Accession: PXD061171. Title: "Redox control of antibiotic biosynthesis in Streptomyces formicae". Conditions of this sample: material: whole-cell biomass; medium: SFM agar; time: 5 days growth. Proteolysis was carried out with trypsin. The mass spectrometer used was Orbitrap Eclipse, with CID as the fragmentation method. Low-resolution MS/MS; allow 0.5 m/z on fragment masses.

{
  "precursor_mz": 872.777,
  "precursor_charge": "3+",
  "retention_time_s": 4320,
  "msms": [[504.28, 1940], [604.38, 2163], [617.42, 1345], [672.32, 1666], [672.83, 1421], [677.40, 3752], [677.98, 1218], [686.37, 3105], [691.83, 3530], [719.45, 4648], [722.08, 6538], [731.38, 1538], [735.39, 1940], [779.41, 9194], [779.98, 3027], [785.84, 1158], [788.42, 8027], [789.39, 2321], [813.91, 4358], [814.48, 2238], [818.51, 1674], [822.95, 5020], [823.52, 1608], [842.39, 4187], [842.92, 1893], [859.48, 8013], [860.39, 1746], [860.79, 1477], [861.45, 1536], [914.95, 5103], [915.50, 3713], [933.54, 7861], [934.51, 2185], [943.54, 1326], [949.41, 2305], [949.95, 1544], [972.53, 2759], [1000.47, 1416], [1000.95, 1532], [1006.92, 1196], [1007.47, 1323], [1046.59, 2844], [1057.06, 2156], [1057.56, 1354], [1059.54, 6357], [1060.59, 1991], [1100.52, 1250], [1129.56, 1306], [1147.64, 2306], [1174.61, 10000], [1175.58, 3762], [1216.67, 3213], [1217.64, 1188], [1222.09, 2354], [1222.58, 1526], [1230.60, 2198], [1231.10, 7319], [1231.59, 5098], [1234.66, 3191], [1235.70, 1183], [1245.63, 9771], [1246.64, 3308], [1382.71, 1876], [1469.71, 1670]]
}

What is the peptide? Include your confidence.
(tmtpro)-AIDDVDLTSHADSLAGNLSGGQR (prob. 99%)

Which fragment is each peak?
y5 = 504.28, b3 = 604.38, y6 = 617.42, b10^2+ = 686.37, y14^2+ = 691.83, b4 = 719.45, b11^2+ = 722.08, y7 = 731.38, y15^2+ = 735.39, b12^2+ = 779.41, y16^2+ = 785.84, y8 = 788.42, y8 isotope = 789.39, b13-H2O^2+ = 813.91, b5 = 818.51, b13^2+ = 822.95, y17^2+ = 842.39, y9 = 859.48, y9 isotope = 860.39, b15^2+ = 914.95, b6 = 933.54, b6 isotope = 934.51, b16^2+ = 943.54, y19^2+ = 949.41, y10 = 972.53, b17^2+ = 1000.95, y20^2+ = 1007.47, b7 = 1046.59, b18^2+ = 1057.06, y11 = 1059.54, y11 isotope = 1060.59, b19^2+ = 1100.52, b20^2+ or b8-H2O = 1129.56, b8 = 1147.64, y12 = 1174.61, y12 isotope = 1175.58, b9-H2O = 1216.67, b9-H2O isotope = 1217.64, b22^2+ = 1222.09, b9 = 1234.66, b9 isotope = 1235.70, y13 = 1245.63, y13 isotope = 1246.64, y14 = 1382.71, y15 = 1469.71

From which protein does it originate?
Putative ABC transporter ATP-binding protein (KY5_4521, A0A291QCW2), residues 143 to 165.

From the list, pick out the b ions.
b3, b4, b5, b6, b7, b8, b9, b10, b11, b12, b13, b15, b16, b17, b18, b19 and b22.

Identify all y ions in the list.
y5, y6, y7, y8, y9, y10, y11, y12, y13, y14, y15, y16, y17, y19 and y20.

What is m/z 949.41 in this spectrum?
mz=949.41; ion=y19^2+; description=the last 19 residues (VDLTSHADSLAGNLSGGQR), charge 2+